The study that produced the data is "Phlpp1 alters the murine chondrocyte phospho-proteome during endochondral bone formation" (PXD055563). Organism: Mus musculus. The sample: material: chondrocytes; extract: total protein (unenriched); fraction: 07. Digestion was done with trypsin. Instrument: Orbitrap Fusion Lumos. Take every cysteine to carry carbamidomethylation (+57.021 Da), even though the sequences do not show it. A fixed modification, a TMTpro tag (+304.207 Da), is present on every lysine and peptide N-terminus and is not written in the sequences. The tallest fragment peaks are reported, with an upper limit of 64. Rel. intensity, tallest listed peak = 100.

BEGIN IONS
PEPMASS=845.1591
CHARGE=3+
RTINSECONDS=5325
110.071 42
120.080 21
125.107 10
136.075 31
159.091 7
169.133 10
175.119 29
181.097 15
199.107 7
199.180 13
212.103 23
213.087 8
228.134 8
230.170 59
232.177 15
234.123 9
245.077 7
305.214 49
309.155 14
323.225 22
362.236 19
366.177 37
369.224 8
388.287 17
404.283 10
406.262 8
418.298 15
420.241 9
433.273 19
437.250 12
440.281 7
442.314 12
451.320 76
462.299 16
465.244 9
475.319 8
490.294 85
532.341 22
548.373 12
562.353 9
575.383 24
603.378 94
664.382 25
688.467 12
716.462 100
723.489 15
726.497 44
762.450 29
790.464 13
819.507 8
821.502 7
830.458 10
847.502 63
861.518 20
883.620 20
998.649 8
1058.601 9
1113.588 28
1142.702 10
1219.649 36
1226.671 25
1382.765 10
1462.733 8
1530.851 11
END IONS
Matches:
1. GQILMPNIGYGSN(deam)KK 0.99
Share of listed intensity explained: 44% | Backbone bonds with an ion: 10 of 14 | Precursor neutral mass: 2532.455 Da | Order not shown by the fragments: P6-N7, I8-Y10, G11-S12
Peak annotations: 136.08 (immonium Y), 305.21 (whole tag), 362.24 (b(1)), 442.31 (y(2)²⁺), 451.32 (y(1)), 462.30 (a(2)), 490.29 (b(2)), 575.38 (a(3)), 603.38 (b(3)), 688.47 (a(4)), 716.46 (b(4)), 819.51 (a(5)), 847.50 (b(5)), 883.62 (y(2)), 998.65 (y(3)), 1058.60 (b(7)), 1142.70 (y(5))